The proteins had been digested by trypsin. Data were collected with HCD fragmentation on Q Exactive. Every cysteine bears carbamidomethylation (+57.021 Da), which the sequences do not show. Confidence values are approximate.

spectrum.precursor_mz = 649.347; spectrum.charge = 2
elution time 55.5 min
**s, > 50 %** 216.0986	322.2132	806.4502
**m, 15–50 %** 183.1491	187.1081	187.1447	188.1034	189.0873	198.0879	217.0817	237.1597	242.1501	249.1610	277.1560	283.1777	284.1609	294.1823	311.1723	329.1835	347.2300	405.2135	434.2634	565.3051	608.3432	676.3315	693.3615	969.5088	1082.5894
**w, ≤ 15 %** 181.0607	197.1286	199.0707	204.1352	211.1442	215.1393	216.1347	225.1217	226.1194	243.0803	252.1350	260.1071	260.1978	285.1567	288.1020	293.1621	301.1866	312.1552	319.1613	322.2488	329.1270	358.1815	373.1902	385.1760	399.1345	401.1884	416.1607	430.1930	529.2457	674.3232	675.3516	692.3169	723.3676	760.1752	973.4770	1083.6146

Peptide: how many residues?
The peptide has 11 residues.

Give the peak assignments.
y2 +LK 260.1978
y3 +S 347.2300
y4 +S 434.2634
y5 +M 565.3051
y6 +Q 693.3615
y7 +L 806.4502
y8 +Y 969.5088
y9 +L 1082.5894
b2 +NT 216.0986
b3 +L 329.1835
y6-H2O 675.3516
y6-NH3 676.3315
b2-H2O 198.0879
b2-NH3 199.0707
b3-H2O 311.1723
b3-NH3 312.1552
a2 188.1034
a3 301.1866
internal TL-CO 187.1447
internal TL-H2O 197.1286
internal TL 215.1393
internal LQ 242.1501
internal LY-CO 249.1610
internal QM 260.1071
internal LY 277.1560
internal LQM 373.1902
internal YLQ 405.2135

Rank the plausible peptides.
NTLYLQMSSLK
Reliability: high, 99%

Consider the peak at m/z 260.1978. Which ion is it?
m/z 260.1978: y2, the last 2 residues (LK), charge 1+.